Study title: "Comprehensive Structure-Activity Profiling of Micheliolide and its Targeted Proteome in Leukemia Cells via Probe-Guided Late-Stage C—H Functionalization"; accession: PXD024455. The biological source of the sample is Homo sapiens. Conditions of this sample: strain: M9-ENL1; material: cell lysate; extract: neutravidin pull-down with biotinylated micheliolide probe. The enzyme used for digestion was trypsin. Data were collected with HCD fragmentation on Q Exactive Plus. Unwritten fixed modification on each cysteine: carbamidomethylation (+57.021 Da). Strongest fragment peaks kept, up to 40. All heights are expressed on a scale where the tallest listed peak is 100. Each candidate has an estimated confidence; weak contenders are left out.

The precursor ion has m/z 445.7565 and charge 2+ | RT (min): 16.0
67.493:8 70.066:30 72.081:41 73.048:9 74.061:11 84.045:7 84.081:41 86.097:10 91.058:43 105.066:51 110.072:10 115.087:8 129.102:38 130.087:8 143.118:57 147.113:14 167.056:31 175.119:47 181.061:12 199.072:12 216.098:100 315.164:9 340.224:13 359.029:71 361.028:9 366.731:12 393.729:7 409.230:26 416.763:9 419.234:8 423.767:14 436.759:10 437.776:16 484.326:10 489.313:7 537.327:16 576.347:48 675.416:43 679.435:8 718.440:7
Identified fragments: 147.113: y(1), 489.313: y(4), 576.347: y(5), 675.416: y(6), 216.098: b(2), 315.164: b(3), 129.102: y(1)-H2O, 130.087: y(1)-NH3, 393.729: y(7)-NH3^2+, 199.072: b(2)-NH3, 72.081: Imm-V, 84.045: Imm-Q-NH3, 84.081: Imm-K-NH3
Top candidate: SQVSSVRK (99%)
Mods: none | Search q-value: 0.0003 | Species: Homo sapiens | Precursor neutral mass: 889.498 Da